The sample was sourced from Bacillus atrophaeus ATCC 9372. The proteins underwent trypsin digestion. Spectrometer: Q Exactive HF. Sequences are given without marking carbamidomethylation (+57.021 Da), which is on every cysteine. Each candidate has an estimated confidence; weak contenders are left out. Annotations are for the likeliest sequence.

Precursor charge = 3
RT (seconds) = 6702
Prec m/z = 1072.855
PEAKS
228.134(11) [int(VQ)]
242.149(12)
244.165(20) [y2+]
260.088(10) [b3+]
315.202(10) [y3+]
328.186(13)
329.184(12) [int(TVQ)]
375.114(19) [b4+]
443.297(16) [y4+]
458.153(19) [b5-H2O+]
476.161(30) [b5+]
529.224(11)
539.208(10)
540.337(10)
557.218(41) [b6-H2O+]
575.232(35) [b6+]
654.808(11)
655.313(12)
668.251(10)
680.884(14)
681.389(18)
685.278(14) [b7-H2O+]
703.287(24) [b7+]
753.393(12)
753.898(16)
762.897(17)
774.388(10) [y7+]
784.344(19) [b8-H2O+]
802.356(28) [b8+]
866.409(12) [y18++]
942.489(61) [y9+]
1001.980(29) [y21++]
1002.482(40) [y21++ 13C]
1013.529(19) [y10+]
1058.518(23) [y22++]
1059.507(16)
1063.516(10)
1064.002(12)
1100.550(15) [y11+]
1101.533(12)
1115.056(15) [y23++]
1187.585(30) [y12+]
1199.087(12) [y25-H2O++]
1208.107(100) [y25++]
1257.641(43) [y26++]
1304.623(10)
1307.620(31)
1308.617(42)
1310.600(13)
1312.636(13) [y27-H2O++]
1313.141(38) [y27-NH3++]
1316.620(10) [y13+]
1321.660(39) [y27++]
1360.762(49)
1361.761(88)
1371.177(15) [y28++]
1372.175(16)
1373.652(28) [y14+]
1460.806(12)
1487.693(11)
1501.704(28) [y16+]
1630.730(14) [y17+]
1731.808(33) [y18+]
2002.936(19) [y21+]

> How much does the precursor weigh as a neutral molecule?
3215.543 Da, from (m/z − 1.00728) × 3.

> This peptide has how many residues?
Residue count: 33.

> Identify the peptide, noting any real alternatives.
DSGDTVQVGEIIGTITEGAGESSAPASEDKAPK [99%]

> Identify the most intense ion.
Ion y25++ is the peak at m/z 1208.107: the last 25 residues (GEIIGTITEGAGESSAPASEDKAPK), charge 2+.

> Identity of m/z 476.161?
The ion observed at m/z 476.161 is b5+. It represents the first 5 residues (DSGDT), charge 1+.

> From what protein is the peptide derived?
Dihydrolipoyllysine-residue succinyltransferase component of 2-oxoglutarate dehydrogenase complex (BATR1942_08350, A0ABM5LXY8), residues 61 to 93.